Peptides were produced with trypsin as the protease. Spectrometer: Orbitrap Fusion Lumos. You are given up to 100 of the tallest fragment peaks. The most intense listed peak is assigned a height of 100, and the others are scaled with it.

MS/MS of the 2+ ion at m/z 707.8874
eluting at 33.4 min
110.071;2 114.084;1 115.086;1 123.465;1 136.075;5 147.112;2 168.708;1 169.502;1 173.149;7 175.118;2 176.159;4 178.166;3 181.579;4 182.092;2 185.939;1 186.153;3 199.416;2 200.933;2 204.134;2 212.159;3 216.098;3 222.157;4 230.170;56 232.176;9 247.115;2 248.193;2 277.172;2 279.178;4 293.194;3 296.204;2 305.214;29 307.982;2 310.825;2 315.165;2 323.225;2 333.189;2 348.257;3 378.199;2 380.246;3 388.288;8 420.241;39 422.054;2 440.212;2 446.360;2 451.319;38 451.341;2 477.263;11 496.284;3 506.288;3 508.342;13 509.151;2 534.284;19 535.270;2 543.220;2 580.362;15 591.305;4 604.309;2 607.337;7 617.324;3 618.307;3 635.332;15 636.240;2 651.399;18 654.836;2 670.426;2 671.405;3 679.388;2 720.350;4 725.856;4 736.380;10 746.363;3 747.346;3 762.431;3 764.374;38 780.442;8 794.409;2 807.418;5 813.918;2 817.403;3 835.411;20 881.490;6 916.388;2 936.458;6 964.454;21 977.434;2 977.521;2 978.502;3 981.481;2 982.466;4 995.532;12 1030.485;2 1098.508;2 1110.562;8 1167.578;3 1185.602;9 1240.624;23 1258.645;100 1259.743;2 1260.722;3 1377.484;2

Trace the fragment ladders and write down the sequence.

The 2+ precursor at m/z 707.8874 corresponds to a neutral mass of 1413.760 Da.

y ions read from the C-terminal end; the starting point is water plus a proton (19.018):
y1 451.319: +432.301 = K(+304.21)
y2 580.362: +129.043 = E
y3 651.399: +71.037 = A
y4 780.442: +129.043 = E
y5 881.490: +101.048 = T
y6 995.532: +114.042 = N
Gap between the last y ion and the whole peptide (MH+): 419.24 = D with the terminal +304.21

Starting from a proton (1.007), the b series reads from the N-terminus:
b1 420.241: +419.234 = D with the terminal +304.21
b2 534.284: +114.043 = N
b3 635.332: +101.048 = T
b4 764.374: +129.042 = E
b5 835.411: +71.037 = A
b6 964.454: +129.043 = E
End of the b ladder to MH+ - H2O: 432.30 = K(+304.21)

It matches [TMTpro]-DNTEAEK[TMTpro], which is 1413.760 Da by calculation.

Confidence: high, 99%
Interpreted peaks: 305.214 (intact tag), 420.241 (b1+), 451.319 (y1+), 506.288 (a2+), 534.284 (b2+), 580.362 (y2+), 607.337 (a3+), 617.324 (b3-H2O+), 618.307 (b3-NH3+), 635.332 (b3+), 651.399 (y3+), 736.380 (a4+), 746.363 (b4-H2O+), 747.346 (b4-NH3+), 762.431 (y4-H2O+), 764.374 (b4+), 780.442 (y4+), 807.418 (a5+), 817.403 (b5-H2O+), 835.411 (b5+), 881.490 (y5+), 936.458 (a6+), 964.454 (b6+), 977.521 (y6-H2O+), 978.502 (y6-NH3+), 995.532 (y6+)